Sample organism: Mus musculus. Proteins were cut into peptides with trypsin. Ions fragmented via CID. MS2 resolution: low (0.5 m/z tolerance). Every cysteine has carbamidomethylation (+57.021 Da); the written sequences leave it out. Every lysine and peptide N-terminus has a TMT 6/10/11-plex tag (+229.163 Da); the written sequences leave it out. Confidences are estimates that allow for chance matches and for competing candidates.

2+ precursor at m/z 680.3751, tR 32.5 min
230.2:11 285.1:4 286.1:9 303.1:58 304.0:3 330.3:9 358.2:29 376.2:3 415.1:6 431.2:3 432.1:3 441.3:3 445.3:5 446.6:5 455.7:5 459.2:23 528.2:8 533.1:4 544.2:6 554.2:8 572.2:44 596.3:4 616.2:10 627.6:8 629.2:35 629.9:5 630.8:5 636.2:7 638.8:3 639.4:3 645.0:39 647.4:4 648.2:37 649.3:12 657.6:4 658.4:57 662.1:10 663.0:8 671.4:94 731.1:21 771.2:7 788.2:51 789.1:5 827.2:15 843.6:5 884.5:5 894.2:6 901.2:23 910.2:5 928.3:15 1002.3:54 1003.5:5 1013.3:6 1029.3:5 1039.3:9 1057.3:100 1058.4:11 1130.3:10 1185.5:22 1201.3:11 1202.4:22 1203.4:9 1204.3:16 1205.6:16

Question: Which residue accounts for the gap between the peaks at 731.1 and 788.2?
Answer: For a gap of 57.1, the match is glycine (G), with residue mass 57.0.

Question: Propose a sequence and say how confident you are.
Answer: QTLGPTTEQR
Probability: 99%

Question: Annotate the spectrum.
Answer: 285.1: y2-H2O; 286.1: y2-NH3; 303.1: y2; 330.3: a1; 358.2: b1; 415.1: y3-NH3; 431.2: a2; 459.2: b2; 533.1: y4; 544.2: a3; 554.2: b3-H2O; 572.2: b3; 616.2: y5-H2O; 629.2: b4; 671.4: prec-H2O++; 731.1: y6; 771.2: y7-NH3; 788.2: y7; 789.1: y7 M+1; 827.2: b6; 901.2: y8; 910.2: b7-H2O; 928.3: b7; 1002.3: y9; 1029.3: a8; 1039.3: b8-H2O; 1057.3: b8; 1058.4: b8 M+1; 1185.5: b9

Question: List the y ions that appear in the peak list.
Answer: y2, y4, y6, y7, y8 and y9.